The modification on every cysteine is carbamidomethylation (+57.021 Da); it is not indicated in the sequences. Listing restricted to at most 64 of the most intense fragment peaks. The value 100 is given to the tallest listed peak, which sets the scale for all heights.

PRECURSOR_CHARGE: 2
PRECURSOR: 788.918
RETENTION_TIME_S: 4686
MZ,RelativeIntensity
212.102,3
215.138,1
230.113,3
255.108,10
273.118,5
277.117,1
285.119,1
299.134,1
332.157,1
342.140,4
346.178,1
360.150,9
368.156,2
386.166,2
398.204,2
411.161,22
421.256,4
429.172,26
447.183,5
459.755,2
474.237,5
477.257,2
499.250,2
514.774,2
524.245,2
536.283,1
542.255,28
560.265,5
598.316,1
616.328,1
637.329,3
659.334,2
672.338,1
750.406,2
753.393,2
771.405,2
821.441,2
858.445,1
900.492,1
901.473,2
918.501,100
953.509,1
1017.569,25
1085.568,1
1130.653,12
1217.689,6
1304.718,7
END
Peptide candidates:
1) (carb)-TQSSLVPALTDFVR | secure
Calculated mass: 1575.8257 Da
Backbone bonds with an ion: 9 of 13
Protein: Protein CutA (CUTA, O60888)
Precursor neutral mass: 1575.821 Da
Order not shown by the fragments: T1-Q2, P7-A8, F12-R14
Peak assignments:
LT internal	215.138
b2-H2O	255.108
b2	273.118
a3	332.157
b3-H2O	342.140
b3	360.150
y3	421.256
b4-H2O	429.172
b4	447.183
y8^2	459.755
y4	536.283
b5-H2O	542.255
b5	560.265
y5	637.329
b6	659.334
y6	750.406
y8-H2O	900.492
y8-NH3	901.473
y8	918.501
y9	1017.569
y10	1130.653
y11	1217.689
y12	1304.718

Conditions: Derived from Homo sapiens. Digestion protease: trypsin. The fragments were produced by HCD.